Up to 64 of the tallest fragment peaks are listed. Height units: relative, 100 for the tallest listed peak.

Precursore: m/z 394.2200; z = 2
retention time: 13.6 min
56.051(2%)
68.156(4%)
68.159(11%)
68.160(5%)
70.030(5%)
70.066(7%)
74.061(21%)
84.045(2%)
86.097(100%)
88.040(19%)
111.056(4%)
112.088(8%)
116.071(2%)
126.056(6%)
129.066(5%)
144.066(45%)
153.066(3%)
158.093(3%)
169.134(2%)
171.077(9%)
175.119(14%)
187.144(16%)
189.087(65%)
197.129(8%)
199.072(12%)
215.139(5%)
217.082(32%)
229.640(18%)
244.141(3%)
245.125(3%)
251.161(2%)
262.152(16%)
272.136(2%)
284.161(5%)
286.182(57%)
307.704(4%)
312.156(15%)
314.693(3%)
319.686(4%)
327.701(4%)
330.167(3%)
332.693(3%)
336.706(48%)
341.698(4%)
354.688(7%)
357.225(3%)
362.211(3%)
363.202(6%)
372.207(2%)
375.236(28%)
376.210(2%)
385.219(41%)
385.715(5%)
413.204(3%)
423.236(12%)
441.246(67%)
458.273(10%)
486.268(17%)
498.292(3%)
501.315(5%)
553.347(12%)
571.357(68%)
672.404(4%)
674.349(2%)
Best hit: no confident match

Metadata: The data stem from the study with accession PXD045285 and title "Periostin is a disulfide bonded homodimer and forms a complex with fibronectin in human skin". Sample organism: Homo sapiens. Conditions of this sample: material: skin; fraction: lower gel band. The digesting enzyme was trypsin. The measurements used Orbitrap Eclipse as the mass spectrometer and HCD for fragmentation.